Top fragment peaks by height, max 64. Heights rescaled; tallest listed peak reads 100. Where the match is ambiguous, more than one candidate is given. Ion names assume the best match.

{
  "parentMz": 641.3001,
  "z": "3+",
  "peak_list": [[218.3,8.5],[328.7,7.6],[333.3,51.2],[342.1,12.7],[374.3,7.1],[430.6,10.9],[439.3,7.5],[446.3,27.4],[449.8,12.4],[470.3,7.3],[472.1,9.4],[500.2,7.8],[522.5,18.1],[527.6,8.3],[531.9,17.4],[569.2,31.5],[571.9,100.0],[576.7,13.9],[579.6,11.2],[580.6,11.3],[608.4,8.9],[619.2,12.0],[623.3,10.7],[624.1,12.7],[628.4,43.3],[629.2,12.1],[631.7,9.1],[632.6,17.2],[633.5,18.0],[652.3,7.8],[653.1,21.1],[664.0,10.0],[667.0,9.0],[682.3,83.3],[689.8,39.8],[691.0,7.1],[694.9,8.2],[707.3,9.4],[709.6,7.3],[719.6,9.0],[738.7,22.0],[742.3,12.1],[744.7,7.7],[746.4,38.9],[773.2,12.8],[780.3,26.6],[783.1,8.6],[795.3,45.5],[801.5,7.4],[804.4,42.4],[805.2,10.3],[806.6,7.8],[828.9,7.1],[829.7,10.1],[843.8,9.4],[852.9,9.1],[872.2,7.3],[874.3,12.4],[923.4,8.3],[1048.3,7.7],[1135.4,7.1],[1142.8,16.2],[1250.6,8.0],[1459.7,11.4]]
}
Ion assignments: 218.3 [y2], 333.3 [y3], 446.3 [y4], 801.5 [y7], 1142.8 [y10], 571.9 [y10++], 628.4 [y11++], 664.0 [y12++], 707.3 [y13++], 780.3 [b7], 439.3 [b8++], 1250.6 [b11], 738.7 [b13++], 795.3 [b14++], 852.9 [b15++], 569.2 [b6-H3PO4], 576.7 [b11-H3PO4++], 633.5 [b12-H3PO4++], 689.8 [b13-H3PO4++], 746.4 [b14-H3PO4++], 682.3 [b12++ or b7-H3PO4], 804.4 [y15++ or b15-H3PO4++]
ID: S[Phospho]M[Oxidation]PPSALPDEELLLDAK [0.95]
Modified residues: phosphorylation on S1 and oxidation on M2
Molecular formula: C80H133N18O32PS
Calculated mass: 1920.8792 Da
Precursor error: -0.4 ppm
Share of listed intensity explained: 60%
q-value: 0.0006
Neutral mass: 1920.878 Da
Residues the ladder does not order: S1-P4, D9-E10, A16-K17

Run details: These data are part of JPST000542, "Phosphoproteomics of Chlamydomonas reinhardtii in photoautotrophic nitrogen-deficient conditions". Experimental condition: organism: Chlamydomonas reinhardtii; material: cells; genotype: wild type; medium: photoautotrophic, nitrogen-deficient, air with 5% CO2. Cleaved with trypsin. Data acquired on LTQ Orbitrap. Low-resolution MS/MS; allow 0.5 m/z on fragment masses.